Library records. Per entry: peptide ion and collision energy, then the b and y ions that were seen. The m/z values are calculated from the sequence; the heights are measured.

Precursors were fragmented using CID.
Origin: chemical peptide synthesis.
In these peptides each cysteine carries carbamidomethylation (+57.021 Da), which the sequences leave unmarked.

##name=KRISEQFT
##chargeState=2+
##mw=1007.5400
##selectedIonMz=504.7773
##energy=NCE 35
267.134 ... 11% y2
285.203 ... 5% b2
307.685 ... 1% b5++
371.714 ... 8% b6++
395.193 ... 4% y3
398.287 ... 2% b3
440.730 ... 2% y7++
445.248 ... 100% b7++
485.319 ... 3% b4
614.362 ... 12% b5
724.351 ... 3% y6
742.421 ... 23% b6
880.452 ... 4% y7
889.489 ... 6% b7

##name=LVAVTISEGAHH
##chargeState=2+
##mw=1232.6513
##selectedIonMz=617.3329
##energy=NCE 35
213.160 ... 14% b2
284.197 ... 28% b3
293.136 ... 4% y2
364.173 ... 5% y3
375.680 ... 3% y7++
383.265 ... 15% b4
421.194 ... 20% y4
426.204 ... 10% y8++
475.738 ... 12% y9++
484.313 ... 25% b5
511.257 ... 89% y10++
539.798 ... 11% b11++
550.237 ... 22% y5
560.791 ... 20% y11++
597.397 ... 20% b6
637.269 ... 61% y6
684.429 ... 3% b7
750.353 ... 39% y7
813.472 ... 6% b8
851.401 ... 100% y8
870.493 ... 3% b9
941.530 ... 3% b10
950.469 ... 21% y9
1021.506 ... 31% y10
1078.589 ... 20% b11

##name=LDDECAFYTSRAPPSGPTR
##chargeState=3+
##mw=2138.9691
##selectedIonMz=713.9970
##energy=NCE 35
229.118 ... 5% b2
344.145 ... 6% b3
356.193 ... 31% y7++
373.219 ... 1% y3
430.241 ... 2% y4
469.762 ... 5% y9++
473.188 ... 6% b4
513.278 ... 14% y10++
517.273 ... 7% y5
563.802 ... 22% y11++
614.326 ... 20% y6
633.218 ... 7% b5
645.333 ... 46% y12++
679.788 ... 16% b11++
704.256 ... 14% b6
718.868 ... 2% y13++
754.386 ... 49% y14++
763.833 ... 8% b13++
782.416 ... 12% y8
834.402 ... 66% y15++
851.324 ... 7% b7
898.923 ... 23% y16++
938.517 ... 2% y9
956.436 ... 100% y17++
983.436 ... 2% b18++
1014.387 ... 38% b8
1115.435 ... 2% b9
1429.605 ... 8% b12

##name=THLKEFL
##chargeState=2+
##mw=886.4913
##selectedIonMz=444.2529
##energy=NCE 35
132.102 ... 3% y1
239.114 ... 60% b2
279.170 ... 11% y2
352.198 ... 19% b3
378.706 ... 48% b6++
393.729 ... 60% y6++
408.213 ... 7% y3
480.293 ... 4% b4
536.308 ... 19% y4
609.336 ... 7% b5
649.392 ... 100% y5
756.404 ... 13% b6

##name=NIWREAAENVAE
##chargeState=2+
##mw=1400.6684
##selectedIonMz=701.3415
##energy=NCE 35
219.098 ... 6% y2
228.134 ... 1% b2
318.166 ... 3% y3
414.214 ... 4% b3
432.209 ... 10% y4
485.741 ... 2% b8++
494.738 ... 4% y9++
542.762 ... 32% b9++
561.251 ... 12% y5
570.315 ... 11% b4
587.778 ... 6% y10++
592.296 ... 76% b10++
627.815 ... 100% b11++
632.289 ... 22% y6
644.320 ... 4% y11++
770.394 ... 18% b6
832.368 ... 3% y8
841.432 ... 18% b7
970.474 ... 30% b8
988.469 ... 2% y9
1084.517 ... 13% b9
1174.549 ... 8% y10
1183.585 ... 28% b10
1254.623 ... 3% b11

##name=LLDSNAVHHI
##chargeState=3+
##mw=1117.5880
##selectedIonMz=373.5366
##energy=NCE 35
227.175 ... 11% b2
345.688 ... 1% y6++
389.204 ... 4% y7++
406.220 ... 4% y3
429.234 ... 1% b4
446.717 ... 100% y8++
494.254 ... 2% b9++
503.259 ... 18% y9++
505.288 ... 2% y4
614.314 ... 2% b6

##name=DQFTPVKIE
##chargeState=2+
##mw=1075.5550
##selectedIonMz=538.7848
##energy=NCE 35
244.093 ... 36% b2
244.658 ... 5% y4++
261.145 ... 19% y2
293.184 ... 1% y5++
343.708 ... 1% y6++
389.239 ... 18% y3
391.161 ... 25% b3
408.716 ... 8% b7++
417.242 ... 3% y7++
465.258 ... 13% b8++
481.271 ... 7% y8++
492.209 ... 82% b4
585.361 ... 100% y5
589.262 ... 1% b5
686.408 ... 53% y6
688.330 ... 14% b6
816.425 ... 34% b7
833.477 ... 69% y7
929.509 ... 36% b8

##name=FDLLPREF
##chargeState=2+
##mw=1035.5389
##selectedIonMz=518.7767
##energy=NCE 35
166.086 ... 2% y1
263.103 ... 12% b2
376.187 ... 32% b3
387.729 ... 2% y6++
436.237 ... 5% b7++
445.243 ... 2% y7++
451.230 ... 2% y3
489.271 ... 45% b4
548.283 ... 100% y4
661.367 ... 20% y5
774.451 ... 19% y6
871.467 ... 2% b7
889.478 ... 1% y7

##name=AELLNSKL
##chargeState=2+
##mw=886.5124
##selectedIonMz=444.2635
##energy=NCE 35
132.102 ... 7% y1
201.087 ... 53% b2
260.197 ... 4% y2
314.171 ... 30% b3
344.224 ... 12% y6++
347.229 ... 10% y3
378.716 ... 12% b7++
408.745 ... 4% y7++
427.255 ... 35% b4
461.272 ... 37% y4
541.298 ... 6% b5
574.356 ... 50% y5
628.330 ... 7% b6
687.440 ... 100% y6
756.425 ... 41% b7
816.483 ... 1% y7

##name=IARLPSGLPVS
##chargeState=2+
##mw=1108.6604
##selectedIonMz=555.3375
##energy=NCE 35
185.128 ... 1% b2
302.171 ... 40% y3
341.230 ... 3% b3
404.756 ... 4% b8++
415.255 ... 2% y4
453.282 ... 40% b9++
454.314 ... 12% b4
463.277 ... 1% y9++
472.277 ... 2% y5
498.795 ... 4% y10++
502.816 ... 95% b10++
638.398 ... 3% b6
656.361 ... 6% y7
695.420 ... 4% b7
769.445 ... 3% y8
808.504 ... 100% b8
925.547 ... 3% y9
1004.625 ... 1% b10

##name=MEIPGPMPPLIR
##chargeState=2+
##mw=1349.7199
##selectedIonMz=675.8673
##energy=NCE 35
261.090 ... 10% b2
374.174 ... 12% b3
412.247 ... 5% y7++
489.284 ... 100% y9++
528.249 ... 3% b5
545.826 ... 17% y10++
595.393 ... 12% y5
756.342 ... 4% b7
823.486 ... 6% y7
880.507 ... 4% y8
977.560 ... 48% y9